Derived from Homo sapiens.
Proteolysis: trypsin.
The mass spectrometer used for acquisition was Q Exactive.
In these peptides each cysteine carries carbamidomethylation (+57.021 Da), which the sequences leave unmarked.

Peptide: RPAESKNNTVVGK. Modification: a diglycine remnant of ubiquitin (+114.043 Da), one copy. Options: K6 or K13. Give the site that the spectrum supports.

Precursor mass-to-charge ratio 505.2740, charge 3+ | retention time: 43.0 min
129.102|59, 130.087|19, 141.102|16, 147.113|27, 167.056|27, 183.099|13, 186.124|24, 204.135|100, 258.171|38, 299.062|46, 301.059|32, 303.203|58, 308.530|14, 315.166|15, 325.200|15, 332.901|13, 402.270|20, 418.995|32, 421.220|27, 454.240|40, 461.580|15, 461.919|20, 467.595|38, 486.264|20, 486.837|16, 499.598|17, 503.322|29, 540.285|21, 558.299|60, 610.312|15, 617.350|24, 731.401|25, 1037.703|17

It is on K6, making the peptide RPAESK[+114.0429]NNTVVGK. Fits K6, not K13: y2 at 204.135, y3 at 303.203 and y5 at 503.322.

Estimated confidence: 99%
Matched peaks: 129.102 -> y1-H2O, 130.087 -> y1-NH3, 147.113 -> y1, 186.124 -> y2-H2O, 204.135 -> y2, 303.203 -> y3, 315.166 -> internal NTV, 325.200 -> b3, 402.270 -> y4, 454.240 -> b4, 499.598 -> parent-NH3^3+, 503.322 -> y5, 617.350 -> y6, 731.401 -> y7